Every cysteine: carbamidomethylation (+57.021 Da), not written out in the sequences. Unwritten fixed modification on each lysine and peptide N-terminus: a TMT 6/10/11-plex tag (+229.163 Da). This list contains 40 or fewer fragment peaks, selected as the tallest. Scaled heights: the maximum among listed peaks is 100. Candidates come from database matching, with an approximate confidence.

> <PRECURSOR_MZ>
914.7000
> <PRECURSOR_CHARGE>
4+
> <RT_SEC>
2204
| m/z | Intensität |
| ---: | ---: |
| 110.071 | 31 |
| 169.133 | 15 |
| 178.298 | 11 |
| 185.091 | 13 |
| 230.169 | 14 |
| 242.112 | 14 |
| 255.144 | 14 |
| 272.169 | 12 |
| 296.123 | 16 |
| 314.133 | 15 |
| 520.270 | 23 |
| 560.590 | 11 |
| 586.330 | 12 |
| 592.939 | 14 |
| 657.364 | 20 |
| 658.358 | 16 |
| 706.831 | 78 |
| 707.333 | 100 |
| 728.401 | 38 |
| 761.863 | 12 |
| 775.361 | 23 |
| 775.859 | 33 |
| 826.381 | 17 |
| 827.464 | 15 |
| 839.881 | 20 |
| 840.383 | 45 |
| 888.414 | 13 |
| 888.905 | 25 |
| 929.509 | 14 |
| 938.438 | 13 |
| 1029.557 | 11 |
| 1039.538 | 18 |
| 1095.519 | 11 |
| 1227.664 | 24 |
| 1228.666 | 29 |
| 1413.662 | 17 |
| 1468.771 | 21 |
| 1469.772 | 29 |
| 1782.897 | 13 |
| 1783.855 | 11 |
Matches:
* SRPPEQDGSGGDHEPVPSEPGSPTTTVAATAAAPR, strong
Modifications: only the fixed ones | Molecular formula: C150[13C]4H244N45[15N]O57 | Calculated mass: 3654.7713 Da | Precursor mass error: -0.1 ppm | Share of listed intensity explained: 72% | Bonds covered: 13 of 34 | Protein: Family with sequence similarity 8, member A1 (Fam8a1, Q3URQ4) | Precursor neutral mass: 3654.771 Da | Residues whose order the peaks leave open: S1-D7, G8-D12, V16-E19, P20-S22, P23-T24, T30-A33, P34-R35
Assignments: Imm-H 110.071 | PS internal 185.091 | intact tag 230.169 | PGS internal 242.112 | y2-NH3 255.144 | y2 272.169 | PSE-H2O internal 296.123 | PSE internal 314.133 | b7^2 520.270 | y6 586.330 | y7 657.364 | b12^2 706.831 | b12^2 13C 707.333 | y8 728.401 | b13^2 775.361 | b13^2 13C 775.859 | y9 827.464 | b14^2 839.881 | b15^2 888.414 | y11 1029.557 | b7 1039.538 | y13 1227.664 | y13 13C 1228.666 | y16 1468.771 | y16 13C 1469.772

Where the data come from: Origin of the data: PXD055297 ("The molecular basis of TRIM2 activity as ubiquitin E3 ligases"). Species listed for the study: Homo sapiens and Mus musculus. Sample details: method: TMT isobaric labelling, high pH reversed-phase fractionation, nanoLC-MS/MS DDA; fraction: fraction 3. Proteolytic enzyme: trypsin. Dissociation method: HCD.